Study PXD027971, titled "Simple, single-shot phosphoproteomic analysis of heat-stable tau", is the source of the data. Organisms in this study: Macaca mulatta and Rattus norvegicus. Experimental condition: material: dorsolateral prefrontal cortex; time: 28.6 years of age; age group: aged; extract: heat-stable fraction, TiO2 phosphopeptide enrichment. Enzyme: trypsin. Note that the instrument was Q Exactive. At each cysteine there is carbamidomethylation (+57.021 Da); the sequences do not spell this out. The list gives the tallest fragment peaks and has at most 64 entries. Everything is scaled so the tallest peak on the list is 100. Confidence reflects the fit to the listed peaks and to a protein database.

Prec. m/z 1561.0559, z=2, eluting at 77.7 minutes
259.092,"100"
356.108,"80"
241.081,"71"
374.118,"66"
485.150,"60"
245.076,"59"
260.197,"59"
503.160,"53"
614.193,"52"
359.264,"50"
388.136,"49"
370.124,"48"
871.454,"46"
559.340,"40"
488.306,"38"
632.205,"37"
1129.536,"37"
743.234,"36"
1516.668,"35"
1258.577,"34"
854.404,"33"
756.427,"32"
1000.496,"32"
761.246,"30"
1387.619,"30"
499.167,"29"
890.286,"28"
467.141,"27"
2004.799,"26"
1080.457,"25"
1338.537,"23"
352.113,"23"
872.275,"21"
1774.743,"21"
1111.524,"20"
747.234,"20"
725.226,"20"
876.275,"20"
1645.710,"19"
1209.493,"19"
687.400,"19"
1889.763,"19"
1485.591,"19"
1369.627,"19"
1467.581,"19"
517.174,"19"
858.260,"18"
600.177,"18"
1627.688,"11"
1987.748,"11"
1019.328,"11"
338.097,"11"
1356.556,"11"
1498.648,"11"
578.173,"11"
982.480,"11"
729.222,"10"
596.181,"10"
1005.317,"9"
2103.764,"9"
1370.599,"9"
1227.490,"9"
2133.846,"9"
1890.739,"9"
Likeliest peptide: EEDEEEEEDDEEEEEEEDS(+79.97)QAEVLK
Match probability: 99%
Chemical formula: C119H178N27O69P; Precursor mass error: -0.5 ppm; Matched intensity: 82%; Cleavages seen: 16 of 24; Measured neutral mass: 3120.097 Da
Ions assigned:
260.197	y2
359.264	y3
488.306	y4
559.340	y5
687.400	y6
854.404	y7
1356.556	y11
1485.591	y12
1987.748	y16
259.092	b2
374.118	b3
503.160	b4
632.205	b5
761.246	b6
890.286	b7
1019.328	b8
756.427	y7-98
871.454	y8-98
1000.496	y9-98
1080.457	y9-18
1129.536	y10-98
1209.493	y10-18
1258.577	y11-98
1338.537	y11-18
1387.619	y12-98
1467.581	y12-18
1516.668	y13-98
1645.710	y14-98
1774.743	y15-98
1889.763	y16-98
2004.799	y17-98
2133.846	y18-98
241.081	b2-18
356.108	b3-18
485.150	b4-18
614.193	b5-18
743.234	b6-18
872.275	b7-18
245.076	internal-ED
370.124	internal-EEE-18
388.136	internal-EEE
517.174	internal-EEEE